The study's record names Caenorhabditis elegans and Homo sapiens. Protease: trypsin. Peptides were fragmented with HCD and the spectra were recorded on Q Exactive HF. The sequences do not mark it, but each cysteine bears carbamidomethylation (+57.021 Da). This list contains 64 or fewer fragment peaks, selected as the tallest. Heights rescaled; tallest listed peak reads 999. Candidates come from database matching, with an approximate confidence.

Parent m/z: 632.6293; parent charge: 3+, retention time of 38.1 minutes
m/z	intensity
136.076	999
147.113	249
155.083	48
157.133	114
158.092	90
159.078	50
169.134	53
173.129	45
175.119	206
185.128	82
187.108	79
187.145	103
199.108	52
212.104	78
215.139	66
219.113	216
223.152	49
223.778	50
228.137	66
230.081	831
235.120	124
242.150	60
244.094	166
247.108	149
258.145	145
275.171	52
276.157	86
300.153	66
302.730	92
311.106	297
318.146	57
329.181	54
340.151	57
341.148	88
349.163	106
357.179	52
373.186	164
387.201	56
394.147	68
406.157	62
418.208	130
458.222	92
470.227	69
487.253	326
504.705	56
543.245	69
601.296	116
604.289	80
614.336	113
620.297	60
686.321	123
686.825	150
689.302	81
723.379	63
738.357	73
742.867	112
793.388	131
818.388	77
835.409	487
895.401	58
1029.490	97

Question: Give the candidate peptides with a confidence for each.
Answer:
#1 YM(ox)TLNEVGHPHNPNEK: 0.99

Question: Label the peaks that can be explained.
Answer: 136.076 imm Y | 147.113 y1 | 187.145 internal TL-CO | 212.104 internal NP | 215.139 internal TL | 228.137 internal LN | 235.120 internal HP | 244.094 internal NE | 247.108 b2-CH4SO | 258.145 y2-H2O | 276.157 y2 | 311.106 b2 | 329.181 internal TLN | 341.148 internal PNE | 349.163 internal PHN | 357.179 internal LNE | 394.147 b3-H2O | 418.208 y7++ | 470.227 y4-NH3 | 487.253 y4 | 601.296 y5 | 620.297 y11-H2O++ | 686.321 y12++ | 686.825 y12++ M+1 | 689.302 internal PHNPNE | 738.357 y6 | 742.867 y13++ | 793.388 y14++ | 818.388 y7-NH3 | 835.409 y7 | 1029.490 y9

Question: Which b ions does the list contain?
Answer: b2.

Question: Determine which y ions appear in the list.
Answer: y1, y2, y4, y5, y6, y7, y9, y12, y13 and y14.

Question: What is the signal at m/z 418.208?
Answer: Identity of m/z 418.208: y7++ - the last 7 residues (PHNPNEK), charge 2+.